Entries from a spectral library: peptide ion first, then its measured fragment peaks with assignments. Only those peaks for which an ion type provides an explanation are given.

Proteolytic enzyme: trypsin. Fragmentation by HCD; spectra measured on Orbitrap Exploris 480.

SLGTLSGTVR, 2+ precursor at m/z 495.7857
(131.083, 2%)(internal GT-CO) (158.093, 1%)(y1-NH3) (159.078, 3%)(internal GT) (173.129, 86%)(a2) (175.120, 7%)(y1)
(187.145, 2%)(internal TL-CO) (201.125, 23%)(b2) (215.141, 2%)(internal TL) (240.137, 1%)(b3-H2O) (257.160, 1%)(y2-NH3)
(258.146, 5%)(b3) (316.690, 1%)(y6(2+)) (331.201, 1%)(a4) (341.185, 5%)(b4-H2O) (358.212, 3%)(y3-NH3)
(359.196, 3%)(b4) (375.237, 2%)(y3) (386.723, 8%)(y8-H2O(2+)) (432.258, 13%)(y4) (443.264, 2%)(y9-H2O(2+))
(454.268, 2%)(b5-H2O) (486.784, 2%)(parent-H2O(2+)) (501.279, 2%)(y5-H2O) (519.292, 39%)(y5) (614.365, 1%)(y6-H2O)
(632.376, 26%)(y6) (733.423, 12%)(y7) (772.436, 15%)(y8-H2O) (790.446, 100%)(y8)
ID confidence: 99%

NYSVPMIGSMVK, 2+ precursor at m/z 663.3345
(104.054, 10%)(imm(M)) (129.103, 20%)(y1-H2O) (130.087, 5%)(y1-NH3) (136.076, 21%)(imm(Y)) (147.113, 7%)(y1)
(250.120, 43%)(a2) (278.115, 33%)(b2) (347.136, 47%)(b3-H2O) (365.149, 8%)(b3) (431.731, 6%)(y8(2+))
(521.280, 8%)(y5) (634.365, 11%)(y6) (862.461, 100%)(y8) (961.522, 8%)(y9) (1048.553, 26%)(y10)
ID confidence: 99%